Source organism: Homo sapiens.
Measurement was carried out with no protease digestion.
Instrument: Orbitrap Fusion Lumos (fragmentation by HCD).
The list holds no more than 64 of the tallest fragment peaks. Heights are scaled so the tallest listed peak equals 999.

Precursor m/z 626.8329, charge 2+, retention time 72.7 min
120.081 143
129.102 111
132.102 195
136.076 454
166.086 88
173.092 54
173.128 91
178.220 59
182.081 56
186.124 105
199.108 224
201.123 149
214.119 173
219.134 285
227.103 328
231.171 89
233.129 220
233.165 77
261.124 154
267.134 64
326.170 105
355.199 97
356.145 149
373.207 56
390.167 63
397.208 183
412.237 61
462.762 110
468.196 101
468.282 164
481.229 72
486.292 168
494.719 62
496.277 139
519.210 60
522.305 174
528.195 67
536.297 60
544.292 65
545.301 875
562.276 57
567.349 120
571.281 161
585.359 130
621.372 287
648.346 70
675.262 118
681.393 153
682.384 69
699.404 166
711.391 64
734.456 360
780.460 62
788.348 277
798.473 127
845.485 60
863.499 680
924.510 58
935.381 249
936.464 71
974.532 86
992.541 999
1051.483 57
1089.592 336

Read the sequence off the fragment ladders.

The precursor m/z of 626.8329 at charge 2+ translates to a neutral mass of 1251.651 Da.

y series from the C-terminal end, starting value H2O + H+ (19.018):
y1 166.086: +147.068 = F
y2 267.134: +101.048 = T
y4 522.305: +255.171 = possibly R + V (order not shown)
y5 621.372: +99.067 = V
y6 734.456: +113.084 = L/I
y7 863.499: +129.043 = E
y8 992.541: +129.042 = E
y9 1089.592: +97.051 = P
Remaining mass between the last y ion and MH+: 163.07 = Y

Starting from a proton (1.007), the b series reads from the N-terminus:
b2 261.124: +260.117 = possibly L/I + M(+15.99), or P + Y (order not shown)
b3 390.167: +129.043 = E
b4 519.210: +129.043 = E

So far the sequence reads YPEELV[255.171]TF, with masses in place of the unread parts. I and L are not distinguished.

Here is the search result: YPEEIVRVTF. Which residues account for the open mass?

255.171 = RV (calculated 255.170)
The whole peptide comes to 1251.650 Da, against 1251.651 measured.

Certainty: confident, 99%
Fragment ions: y1 +F 166.086 | y2 +T 267.134 | y4 +RV 522.305 | y5 +V 621.372 | y6 +I 734.456 | y7 +E 863.499 | y8 +E 992.541 | y9 +P 1089.592 | y9²⁺ 545.301 | b2 +YP 261.124 | b3 +E 390.167 | b4 +E 519.210 | b9²⁺ 544.292 | y7-H2O 845.485 | y8-H2O 974.532 | y9-H2O²⁺ 536.297 | a2 233.129 | int(VT-CO) 173.128 | int(PE-CO) 199.108 | int(VT) 201.123 | int(PE) 227.103 | int(PEE) 356.145 | F immonium 120.081 | Y immonium 136.076